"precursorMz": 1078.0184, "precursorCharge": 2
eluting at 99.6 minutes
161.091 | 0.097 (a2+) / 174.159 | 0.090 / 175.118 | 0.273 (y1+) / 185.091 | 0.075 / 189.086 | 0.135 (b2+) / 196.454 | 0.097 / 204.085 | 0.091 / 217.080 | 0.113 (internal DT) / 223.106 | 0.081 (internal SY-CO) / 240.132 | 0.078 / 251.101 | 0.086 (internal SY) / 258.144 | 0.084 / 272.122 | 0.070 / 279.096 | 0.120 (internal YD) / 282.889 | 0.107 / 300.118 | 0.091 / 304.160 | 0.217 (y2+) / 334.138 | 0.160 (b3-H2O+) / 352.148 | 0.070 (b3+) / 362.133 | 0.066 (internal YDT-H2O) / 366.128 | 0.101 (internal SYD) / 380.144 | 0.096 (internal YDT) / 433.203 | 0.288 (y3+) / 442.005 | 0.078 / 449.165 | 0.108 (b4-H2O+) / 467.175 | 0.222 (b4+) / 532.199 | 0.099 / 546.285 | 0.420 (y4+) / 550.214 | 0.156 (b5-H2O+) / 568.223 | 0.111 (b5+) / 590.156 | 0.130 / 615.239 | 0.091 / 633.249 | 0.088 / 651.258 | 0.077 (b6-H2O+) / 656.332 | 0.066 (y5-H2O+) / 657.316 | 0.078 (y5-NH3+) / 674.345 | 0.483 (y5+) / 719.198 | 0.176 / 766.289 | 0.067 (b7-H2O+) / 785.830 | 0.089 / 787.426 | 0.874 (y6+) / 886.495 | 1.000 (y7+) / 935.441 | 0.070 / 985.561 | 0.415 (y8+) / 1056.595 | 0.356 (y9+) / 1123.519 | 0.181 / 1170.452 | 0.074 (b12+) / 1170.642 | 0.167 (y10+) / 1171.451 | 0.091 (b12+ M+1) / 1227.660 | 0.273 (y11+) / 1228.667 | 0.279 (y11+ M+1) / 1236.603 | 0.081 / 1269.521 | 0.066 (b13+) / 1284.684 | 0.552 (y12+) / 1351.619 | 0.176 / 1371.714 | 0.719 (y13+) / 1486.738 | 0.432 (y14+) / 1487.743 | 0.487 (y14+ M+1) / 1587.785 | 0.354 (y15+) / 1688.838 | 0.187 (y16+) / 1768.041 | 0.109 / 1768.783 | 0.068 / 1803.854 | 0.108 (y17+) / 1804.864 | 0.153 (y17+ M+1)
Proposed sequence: TSYDTTDSGGNAVVLQLEER (90%)
PTMs: none
Monoisotopic mass: 2154.0077 Da
Precursor mass error: +6.8 ppm
Bond coverage: 18 of 19
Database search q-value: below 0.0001
Protein match: Complement C1q-like protein 4 (LOC115589657, A0A671VUV6)
Taxon: Sparus aurata
Order not shown by the fragments: T1-S2

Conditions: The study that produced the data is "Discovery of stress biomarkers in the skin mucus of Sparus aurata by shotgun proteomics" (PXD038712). The biological source of the sample is Sparus aurata. The protease used was trypsin. Acquired on Q Exactive.